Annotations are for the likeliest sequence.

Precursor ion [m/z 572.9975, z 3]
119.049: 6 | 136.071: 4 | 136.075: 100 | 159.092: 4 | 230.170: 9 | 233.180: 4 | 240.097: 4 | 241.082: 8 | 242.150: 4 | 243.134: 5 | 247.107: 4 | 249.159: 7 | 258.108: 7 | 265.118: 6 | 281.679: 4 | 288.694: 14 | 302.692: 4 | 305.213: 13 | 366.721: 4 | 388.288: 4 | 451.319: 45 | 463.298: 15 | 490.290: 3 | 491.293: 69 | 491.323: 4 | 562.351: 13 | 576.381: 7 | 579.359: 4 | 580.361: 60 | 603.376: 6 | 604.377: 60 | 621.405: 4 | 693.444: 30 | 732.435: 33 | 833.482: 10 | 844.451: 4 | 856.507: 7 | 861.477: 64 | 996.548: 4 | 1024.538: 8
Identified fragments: [(451.319, "y1 +K(+304.21)"), (580.361, "y2 +E"), (693.444, "y3 +L"), (856.507, "y4 +Y"), (491.293, "b1 +(+304.21)-W"), (604.377, "b2 +I"), (732.435, "b3 +Q"), (861.477, "b4 +E"), (1024.538, "b5 +Y"), (562.351, "y2-18"), (281.679, "y2-18(2+)"), (844.451, "b4-17"), (463.298, "a1"), (576.381, "a2"), (833.482, "a4"), (996.548, "a5"), (240.097, "internal QE-18"), (242.150, "internal IQ"), (243.134, "internal LE"), (258.108, "internal QE"), (136.075, "imm. Y"), (159.092, "imm. W"), (305.213, "intact tag")]
Possible identities:
- (+304.21)-WIQEYLEK(+304.21) (confident)
Modifications: a TMTpro tag on the N-terminus and a TMTpro tag on K8 | Precursor error: -2.1 ppm | Intensity explained: 86% | Backbone bonds with an ion: 7 of 7 | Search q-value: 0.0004 | Species: Homo sapiens | Residues whose order the peaks leave open: none

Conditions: The analysed material came from Homo sapiens. The peptides come from proteins digested with trypsin. Precursors were fragmented using HCD; instrument: Orbitrap Exploris 480.